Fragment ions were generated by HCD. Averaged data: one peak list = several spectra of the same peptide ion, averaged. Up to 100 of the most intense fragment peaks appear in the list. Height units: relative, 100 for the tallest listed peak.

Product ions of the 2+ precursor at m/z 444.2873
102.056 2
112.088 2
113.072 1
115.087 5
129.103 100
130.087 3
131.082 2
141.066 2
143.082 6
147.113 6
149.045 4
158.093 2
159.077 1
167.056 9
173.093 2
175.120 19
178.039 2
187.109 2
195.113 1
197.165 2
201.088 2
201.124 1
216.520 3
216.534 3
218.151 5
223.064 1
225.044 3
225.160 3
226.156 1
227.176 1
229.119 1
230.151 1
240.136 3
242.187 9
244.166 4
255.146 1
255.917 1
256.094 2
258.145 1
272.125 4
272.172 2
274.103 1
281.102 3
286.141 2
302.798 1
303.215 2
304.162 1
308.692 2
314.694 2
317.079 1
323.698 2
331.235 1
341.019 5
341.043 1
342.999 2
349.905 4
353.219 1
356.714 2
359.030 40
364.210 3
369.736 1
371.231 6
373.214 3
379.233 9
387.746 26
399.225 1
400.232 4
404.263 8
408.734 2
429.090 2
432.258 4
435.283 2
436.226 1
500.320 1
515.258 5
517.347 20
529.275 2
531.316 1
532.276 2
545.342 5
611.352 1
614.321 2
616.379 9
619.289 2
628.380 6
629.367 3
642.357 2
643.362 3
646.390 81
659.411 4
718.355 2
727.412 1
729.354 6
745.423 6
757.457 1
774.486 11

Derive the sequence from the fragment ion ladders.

Neutral precursor mass: 886.560 Da, from m/z 444.2873 at charge 2+.

y series, C-terminal residue first, counted from water plus a proton (19.018):
y1 175.120: +156.102 = R
y2 303.215: +128.095 = K
y3 404.263: +101.048 = T
y4 517.347: +113.084 = L/I
y5 646.390: +129.043 = E
y6 774.486: +128.096 = K
Intact peptide (MH+) less the final y ion: 113.08 = L/I

In the b series, reading runs from the N-terminus and begins at a proton (1.007):
b2 242.187: +241.180 = a gap, perhaps K + L/I
b3 371.231: +129.044 = E

LKELTKR is the matched peptide, and its calculated mass is 886.560 Da. The ladders do not distinguish L from I.

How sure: secure
Peak annotations: y1 = 175.120 | y2 = 303.215 | y3 = 404.263 | y4 = 517.347 | y5 = 646.390 | y5++ = 323.698 | y6 = 774.486 | y6++ = 387.746 | b2 = 242.187 | b3 = 371.231 | y1-NH3 = 158.093 | y4-NH3 = 500.320 | y5-H2O = 628.380 | y5-NH3 = 629.367 | y5-H2O++ = 314.694 | y6-NH3 = 757.457 | y6-NH3++ = 379.233 | b2-NH3 = 225.160 | b3-H2O = 353.219 | p-H2O++ = 435.283 | imm(E) = 102.056 | imm(R-NH3) = 112.088